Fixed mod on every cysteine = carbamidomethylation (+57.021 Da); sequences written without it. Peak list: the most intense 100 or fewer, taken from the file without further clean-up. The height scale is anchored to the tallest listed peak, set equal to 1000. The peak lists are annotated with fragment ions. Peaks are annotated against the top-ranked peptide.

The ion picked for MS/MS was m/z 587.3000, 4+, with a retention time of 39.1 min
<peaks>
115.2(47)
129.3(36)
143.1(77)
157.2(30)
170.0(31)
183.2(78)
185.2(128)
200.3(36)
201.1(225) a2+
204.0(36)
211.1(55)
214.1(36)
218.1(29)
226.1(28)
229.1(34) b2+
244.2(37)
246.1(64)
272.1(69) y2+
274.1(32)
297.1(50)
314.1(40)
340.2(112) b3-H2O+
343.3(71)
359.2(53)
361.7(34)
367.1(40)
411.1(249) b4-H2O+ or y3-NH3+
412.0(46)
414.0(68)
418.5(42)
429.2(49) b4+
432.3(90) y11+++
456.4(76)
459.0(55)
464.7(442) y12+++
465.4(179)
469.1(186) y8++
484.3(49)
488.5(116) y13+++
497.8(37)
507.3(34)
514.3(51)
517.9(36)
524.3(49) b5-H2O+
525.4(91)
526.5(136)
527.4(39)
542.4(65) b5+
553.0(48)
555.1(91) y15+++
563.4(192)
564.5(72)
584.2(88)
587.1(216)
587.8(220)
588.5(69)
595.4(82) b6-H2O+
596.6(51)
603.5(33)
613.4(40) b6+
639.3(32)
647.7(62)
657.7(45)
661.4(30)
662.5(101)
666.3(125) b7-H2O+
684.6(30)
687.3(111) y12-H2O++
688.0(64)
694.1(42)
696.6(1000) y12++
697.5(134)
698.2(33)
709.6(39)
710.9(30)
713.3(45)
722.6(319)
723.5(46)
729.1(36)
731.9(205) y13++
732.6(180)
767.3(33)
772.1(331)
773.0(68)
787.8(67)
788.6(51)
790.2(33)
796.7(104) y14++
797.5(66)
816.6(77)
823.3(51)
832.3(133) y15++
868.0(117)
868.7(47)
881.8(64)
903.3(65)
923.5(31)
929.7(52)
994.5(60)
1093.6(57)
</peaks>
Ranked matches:
- EVEALAAAEAPQDDTPRPGRPR	99%
Mods: none | Calculated mass: 2345.1724 Da | Explained intensity: 39% | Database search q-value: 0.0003 | Precursor neutral mass: 2345.171 Da | Residues whose order the peaks leave open: E1-V2, E3-A4, Q12-D14, T15-R20, P21-R22

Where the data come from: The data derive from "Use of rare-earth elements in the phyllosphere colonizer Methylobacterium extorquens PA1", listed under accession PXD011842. Sample organism: Methylorubrum extorquens PA1. Experimental condition: strain: PA1; material: bacterial cells. For digestion, trypsin was used. Fragmentation was carried out by HCD, with Orbitrap Fusion as the instrument. Fragment masses are of low resolution, good to about 0.5 m/z.